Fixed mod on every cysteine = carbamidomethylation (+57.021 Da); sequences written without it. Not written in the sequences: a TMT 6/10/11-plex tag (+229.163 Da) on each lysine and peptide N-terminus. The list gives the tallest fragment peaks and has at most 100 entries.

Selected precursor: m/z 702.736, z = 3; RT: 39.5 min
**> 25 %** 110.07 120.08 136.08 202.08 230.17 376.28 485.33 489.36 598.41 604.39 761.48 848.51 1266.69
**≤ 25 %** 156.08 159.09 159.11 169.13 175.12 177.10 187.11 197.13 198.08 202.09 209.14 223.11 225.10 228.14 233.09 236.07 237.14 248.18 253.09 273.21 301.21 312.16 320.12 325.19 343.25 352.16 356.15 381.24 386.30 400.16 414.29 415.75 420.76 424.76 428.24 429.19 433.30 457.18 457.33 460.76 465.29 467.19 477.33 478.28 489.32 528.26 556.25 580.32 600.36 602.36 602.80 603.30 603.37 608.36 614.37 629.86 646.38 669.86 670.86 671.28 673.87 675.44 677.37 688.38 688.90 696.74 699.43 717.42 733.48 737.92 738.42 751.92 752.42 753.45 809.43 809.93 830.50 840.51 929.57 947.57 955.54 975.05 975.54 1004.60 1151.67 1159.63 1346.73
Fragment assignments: immonium H (110.07) | immonium F (120.08) | immonium Y (136.08) | int(SV-CO) (159.11) | int(SV) (187.11) | int(HV-CO) (209.14) | int(DH-CO) (225.10) | cleaved tag (230.17) | int(HV) (237.14) | int(DH) (253.09) | a1 (273.21) | b1 (301.21) | int(GFD) (320.12) | int(DHV) (352.16) | y1 (376.28) | a2 (386.30) | int(FDH) (400.16) | b2 (414.29) | y5++ (420.76) | int(GFDH) (457.18) | a3 (457.33) | int(DHVD) (467.19) | y6++ (478.28) | b3 (485.33) | y2 (489.36) | y8++ (580.32) | b4 (598.41) | y3 (604.39) | y9++ (629.86) | parent-H2O+++ (696.74) | a5 (733.48) | b12++ (751.92) | b12++ 13C (752.42) | b5 (761.48) | b13++ (809.43) | b13++ 13C (809.93) | b6-H2O (830.50) | y5 (840.51) | b6 (848.51) | b7-H2O (929.57) | b7 (947.57) | y6 (955.54) | b8 (1004.60) | b9 (1151.67) | y8 (1159.63) | b10 (1266.69)
Match: AIALYSVGFDHVDIK, very high, 99%
PTMs: only the fixed ones; Molecular formula: C93[13C]8H158N20[15N]2O26; Calculated monoisotopic mass: 2105.1927 Da; Intensity explained: 75%; Backbone bonds with an ion: 13 of 14; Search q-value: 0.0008; Source protein: Glyoxylate/hydroxypyruvate reductase B (EU348_10285, A0A411DMG2); Position in protein: 69-83; Stretches of unproven order: H11-V12

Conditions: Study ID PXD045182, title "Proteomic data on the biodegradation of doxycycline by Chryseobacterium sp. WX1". Derived from Chryseobacterium sp. P567. Conditions of this sample: strain: WX1; material: cells; time: 24 h; medium: doxycycline degradation medium. Protease: trypsin. Fragmentation was carried out by HCD, with Orbitrap Exploris 480 as the instrument.